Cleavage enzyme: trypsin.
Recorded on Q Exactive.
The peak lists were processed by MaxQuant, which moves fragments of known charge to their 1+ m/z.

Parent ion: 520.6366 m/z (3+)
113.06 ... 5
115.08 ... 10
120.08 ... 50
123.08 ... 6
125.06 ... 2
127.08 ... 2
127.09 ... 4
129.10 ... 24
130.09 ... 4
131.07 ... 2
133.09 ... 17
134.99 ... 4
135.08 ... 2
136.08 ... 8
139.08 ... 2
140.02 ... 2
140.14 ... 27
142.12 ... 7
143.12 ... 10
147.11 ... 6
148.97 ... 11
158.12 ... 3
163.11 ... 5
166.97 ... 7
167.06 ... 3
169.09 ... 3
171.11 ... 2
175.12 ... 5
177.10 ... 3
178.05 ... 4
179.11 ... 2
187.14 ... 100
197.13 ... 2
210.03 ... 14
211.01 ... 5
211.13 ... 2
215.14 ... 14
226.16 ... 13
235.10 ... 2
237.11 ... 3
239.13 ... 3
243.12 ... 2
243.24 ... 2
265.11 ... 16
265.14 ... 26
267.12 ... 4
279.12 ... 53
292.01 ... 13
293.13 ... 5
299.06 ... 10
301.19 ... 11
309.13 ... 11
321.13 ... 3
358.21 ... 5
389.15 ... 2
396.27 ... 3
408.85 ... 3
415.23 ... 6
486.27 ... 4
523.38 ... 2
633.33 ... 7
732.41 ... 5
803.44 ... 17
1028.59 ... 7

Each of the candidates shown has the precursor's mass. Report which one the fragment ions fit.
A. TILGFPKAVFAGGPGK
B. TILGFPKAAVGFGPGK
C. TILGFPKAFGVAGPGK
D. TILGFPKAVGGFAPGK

A, which is TILGFPKAVFAGGPGK.

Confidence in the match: confident, 99%
Assigned peaks: 120.08 = F immonium; 129.10 = y1-H2O+; 130.09 = y1-NH3+; 147.11 = y1+; 187.14 = a2+; 197.13 = b2-H2O+; 215.14 = b2+; 301.19 = y3+; 358.21 = y4+; 415.23 = y5+; 486.27 = y6+; 633.33 = y7+; 732.41 = y8+; 803.44 = y9+; 1028.59 = y11+